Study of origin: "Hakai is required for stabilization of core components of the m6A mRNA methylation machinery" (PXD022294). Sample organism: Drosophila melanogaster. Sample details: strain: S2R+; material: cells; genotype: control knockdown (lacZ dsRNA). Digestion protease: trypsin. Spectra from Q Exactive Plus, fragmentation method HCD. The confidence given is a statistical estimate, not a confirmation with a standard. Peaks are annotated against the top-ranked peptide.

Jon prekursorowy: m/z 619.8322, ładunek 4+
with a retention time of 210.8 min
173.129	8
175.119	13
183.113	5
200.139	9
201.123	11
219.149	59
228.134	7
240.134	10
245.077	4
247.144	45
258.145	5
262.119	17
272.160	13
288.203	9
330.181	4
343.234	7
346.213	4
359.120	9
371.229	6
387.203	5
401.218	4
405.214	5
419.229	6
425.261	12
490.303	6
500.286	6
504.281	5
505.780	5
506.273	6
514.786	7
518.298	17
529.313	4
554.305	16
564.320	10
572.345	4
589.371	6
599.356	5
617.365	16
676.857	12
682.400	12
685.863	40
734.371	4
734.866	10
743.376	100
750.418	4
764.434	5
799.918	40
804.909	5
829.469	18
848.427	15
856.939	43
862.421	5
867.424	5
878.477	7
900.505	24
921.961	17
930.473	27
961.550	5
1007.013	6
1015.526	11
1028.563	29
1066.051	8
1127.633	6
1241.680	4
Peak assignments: {"175.12": "y1", "288.20": "y2", "425.26": "y3", "554.31": "y4", "682.40": "y5", "829.47": "y6", "900.51": "y7", "1028.56": "y8", "514.79": "y8(2+)", "1127.63": "y9", "564.32": "y9(2+)", "1241.68": "y10", "685.86": "y11(2+)", "743.38": "y12(2+)", "799.92": "y13(2+)", "856.94": "y14(2+)", "930.47": "y15(2+)", "1015.53": "y17(2+)", "1066.05": "y18(2+)", "247.14": "b2", "346.21": "b3", "504.28": "b5", "617.37": "b6", "764.43": "b7", "878.48": "b8", "505.78": "y8-H2O(2+)", "506.27": "y8-NH3(2+)", "676.86": "y11-H2O(2+)", "734.37": "y12-H2O(2+)", "734.87": "y12-NH3(2+)", "848.43": "y14-NH3(2+)", "921.96": "y15-NH3(2+)", "1007.01": "y17-NH3(2+)", "599.36": "b6-H2O", "219.15": "a2", "589.37": "a6", "173.13": "int. VT-CO", "183.11": "int. VT-H2O", "200.14": "int. NL-CO", "201.12": "int. VT", "228.13": "int. NL", "240.13": "int. KE-H2O", "245.08": "int. DE", "258.15": "int. KE", "262.12": "int. FN", "272.16": "int. TGL", "359.12": "int. DEN", "371.23": "int. VTGL", "387.20": "int. FKE-H2O", "405.21": "int. FKE", "419.23": "int. TGLF"}
Top candidate: VFVTGLFNLDENVQAFKEHLR
Conf.: 0.99
PTMs: none
Chemical formula: C114H174N30O32
Theoretical neutral mass: 2475.2910 Da
Mass error: +3.5 ppm
Matched intensity: 91%
Bonds covered: 19 of 20
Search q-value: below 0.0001
Source protein: Exportin-1 (emb, Q9TVM2)
Observed mass: 2475.300 Da
Order not shown by the fragments: V1-F2